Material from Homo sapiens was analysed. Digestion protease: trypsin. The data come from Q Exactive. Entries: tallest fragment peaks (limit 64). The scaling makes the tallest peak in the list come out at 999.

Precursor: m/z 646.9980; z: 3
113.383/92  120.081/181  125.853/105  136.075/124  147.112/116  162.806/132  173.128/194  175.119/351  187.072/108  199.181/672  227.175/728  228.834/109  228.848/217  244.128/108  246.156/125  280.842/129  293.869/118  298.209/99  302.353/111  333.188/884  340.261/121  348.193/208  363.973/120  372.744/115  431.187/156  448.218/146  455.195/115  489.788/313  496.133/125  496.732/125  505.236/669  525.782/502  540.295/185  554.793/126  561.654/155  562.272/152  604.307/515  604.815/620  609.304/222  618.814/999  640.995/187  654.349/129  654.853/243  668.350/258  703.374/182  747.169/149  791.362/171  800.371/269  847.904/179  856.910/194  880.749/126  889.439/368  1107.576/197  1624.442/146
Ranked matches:
* LLIYAILPDGEVVGDSAR and a calcium ion in place of two protons (+37.947 Da), position not fixed by the fragments | high
Species: Bos taurus
Peak labels: 136.075 = Y immonium, 175.119 = y1, 187.072 = int GE, 199.181 = a2, 227.175 = b2, 246.156 = y2, 333.188 = y3, 340.261 = b3, 348.193 = int IYA, 431.187 = y4-17, 448.218 = y4, 505.236 = y5, 604.307 = y6, 609.304 = y17(3+), 640.995 = prec-18(3+), 703.374 = y7, 791.362 = y15-18(2+), 800.371 = y15(2+), 847.904 = y16-18(2+), 856.910 = y16(2+), 889.439 = y9, 1107.576 = b10